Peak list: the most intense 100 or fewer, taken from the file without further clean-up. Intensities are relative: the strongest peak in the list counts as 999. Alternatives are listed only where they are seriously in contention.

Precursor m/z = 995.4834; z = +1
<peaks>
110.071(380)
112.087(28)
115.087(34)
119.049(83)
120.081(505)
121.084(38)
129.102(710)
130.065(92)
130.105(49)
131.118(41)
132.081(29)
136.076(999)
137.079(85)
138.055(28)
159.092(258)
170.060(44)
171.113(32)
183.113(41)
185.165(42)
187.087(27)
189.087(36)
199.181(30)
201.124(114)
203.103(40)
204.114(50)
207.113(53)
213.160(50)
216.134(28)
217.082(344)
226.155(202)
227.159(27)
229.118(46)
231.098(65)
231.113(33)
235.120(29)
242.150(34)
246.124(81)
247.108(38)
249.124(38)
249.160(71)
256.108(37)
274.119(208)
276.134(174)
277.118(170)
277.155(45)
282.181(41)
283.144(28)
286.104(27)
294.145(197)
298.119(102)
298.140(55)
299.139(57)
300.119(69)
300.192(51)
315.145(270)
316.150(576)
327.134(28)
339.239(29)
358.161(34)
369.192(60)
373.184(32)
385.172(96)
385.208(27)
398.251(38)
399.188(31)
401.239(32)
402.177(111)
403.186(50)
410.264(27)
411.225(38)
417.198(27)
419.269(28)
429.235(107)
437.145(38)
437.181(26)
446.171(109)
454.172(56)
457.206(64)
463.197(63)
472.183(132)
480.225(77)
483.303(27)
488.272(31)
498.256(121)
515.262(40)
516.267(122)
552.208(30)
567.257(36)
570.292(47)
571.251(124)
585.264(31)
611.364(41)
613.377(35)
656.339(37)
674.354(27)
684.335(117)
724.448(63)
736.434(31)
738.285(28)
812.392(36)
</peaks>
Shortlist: {"SEVLSWQF": 0.99}
Calculated monoisotopic mass: 994.4760 Da | Precursor mass error: +0.1 ppm | Explained intensity: 33% | Bonds covered: 5 of 7 | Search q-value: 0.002 | Source protein: Signal transducer and activator of transcription 1-alpha/beta (STAT1, P42224) | Protein's organism: Homo sapiens | Measured neutral mass: 994.476 Da
Annotation: {"294.145": "y2", "480.225": "y3", "567.257": "y4", "217.082": "b2", "316.150": "b3", "429.235": "b4", "516.267": "b5", "276.134": "y2-H2O", "411.225": "b4-H2O", "498.256": "b5-H2O", "684.335": "b6-H2O", "812.392": "b7-H2O", "189.087": "a2", "401.239": "a4", "488.272": "a5", "282.181": "int VLS-H2O", "300.192": "int VLS", "402.177": "int SWQ", "515.262": "int LSWQ", "120.081": "imm(F)", "159.092": "imm(W)", "121.084": "imm(F)+i"}

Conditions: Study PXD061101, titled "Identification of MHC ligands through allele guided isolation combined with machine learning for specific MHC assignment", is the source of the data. The origin of the sample is Homo sapiens. The peptides were measured without protease digestion. Which instrument and fragmentation? Q Exactive and HCD.